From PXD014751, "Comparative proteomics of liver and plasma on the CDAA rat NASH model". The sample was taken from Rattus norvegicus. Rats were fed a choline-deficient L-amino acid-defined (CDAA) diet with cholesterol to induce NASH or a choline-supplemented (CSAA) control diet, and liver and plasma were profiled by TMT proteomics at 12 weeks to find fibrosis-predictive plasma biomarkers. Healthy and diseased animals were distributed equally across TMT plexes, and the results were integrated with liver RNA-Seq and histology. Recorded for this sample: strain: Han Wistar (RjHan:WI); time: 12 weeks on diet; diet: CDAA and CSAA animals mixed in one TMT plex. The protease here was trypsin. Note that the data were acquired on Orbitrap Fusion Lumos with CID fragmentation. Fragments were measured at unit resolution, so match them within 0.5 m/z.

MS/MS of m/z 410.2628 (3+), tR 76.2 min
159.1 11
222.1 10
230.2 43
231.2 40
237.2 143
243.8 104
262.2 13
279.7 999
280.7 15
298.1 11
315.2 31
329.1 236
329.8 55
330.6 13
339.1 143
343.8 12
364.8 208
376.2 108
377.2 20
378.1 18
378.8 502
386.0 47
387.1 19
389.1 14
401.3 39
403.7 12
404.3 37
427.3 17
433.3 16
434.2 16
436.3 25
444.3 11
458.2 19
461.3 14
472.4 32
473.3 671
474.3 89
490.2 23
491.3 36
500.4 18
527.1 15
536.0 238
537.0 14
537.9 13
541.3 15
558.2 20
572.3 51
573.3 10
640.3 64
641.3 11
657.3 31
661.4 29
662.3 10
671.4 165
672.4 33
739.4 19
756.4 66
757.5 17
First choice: (tmt)-RSPSPVK(tmt)
Confidence in the match: fairly confident, 95%
Mods: a TMT 6/10/11-plex tag on the N-terminus and a TMT 6/10/11-plex tag on K7
Molecular formula: C49[13C]8H99N13[15N]2O14
Share of listed intensity explained: 43%
Backbone bonds with an ion: 3 of 6
From protein: Fibroblast growth factor 5 (Fgf5, P48807)
Precursor neutral mass: 1227.767 Da
Interpreted peaks: 237.2 -> b2^2, 329.1 -> b4^2, 376.2 -> y1, 377.2 -> y1 iso1, 378.8 -> y5^2, 473.3 -> b2, 474.3 -> b2 iso1, 572.3 -> y3, 573.3 -> y3 iso1, 640.3 -> b4-NH3, 641.3 -> b4-NH3 iso1, 657.3 -> b4, 756.4 -> y5, 757.5 -> y5 iso1